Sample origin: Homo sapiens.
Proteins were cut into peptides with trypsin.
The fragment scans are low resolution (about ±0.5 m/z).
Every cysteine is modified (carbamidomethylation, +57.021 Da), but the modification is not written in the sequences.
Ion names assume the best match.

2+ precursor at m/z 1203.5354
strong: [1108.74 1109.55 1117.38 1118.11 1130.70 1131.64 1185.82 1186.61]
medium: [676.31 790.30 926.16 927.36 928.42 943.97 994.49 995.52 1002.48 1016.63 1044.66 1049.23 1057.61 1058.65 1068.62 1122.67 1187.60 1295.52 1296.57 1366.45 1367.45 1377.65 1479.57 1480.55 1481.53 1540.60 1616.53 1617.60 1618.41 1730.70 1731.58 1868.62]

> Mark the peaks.
- y5, 676.31
- y6, 790.30
- y7, 927.36
- y7 iso1, 928.42
- y15^2+, 943.97
- y16^2+, 994.49
- y18^2+, 1117.38
- b19^2+, 1130.70
- b11, 1295.52
- b11 iso1, 1296.57
- b12, 1366.45
- b12 iso1, 1367.45
- y11, 1377.65
- b13, 1479.57
- b13 iso1, 1480.55
- y12, 1540.60
- b14, 1616.53
- b15, 1730.70
- b15 iso1, 1731.58

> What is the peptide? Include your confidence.
GDVFTCSVM[Dioxidation]HEALHNHYTQK (0.90)

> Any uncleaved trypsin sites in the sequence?
None were missed.

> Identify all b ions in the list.
b11, b12, b13, b14, b15 and b19.

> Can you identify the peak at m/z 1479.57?
The ion b13 gives the peak at m/z 1479.57; it corresponds to the first 13 residues (GDVFTCSVMHEAL), charge 1+.

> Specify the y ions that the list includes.
y5, y6, y7, y11, y12, y15, y16 and y18.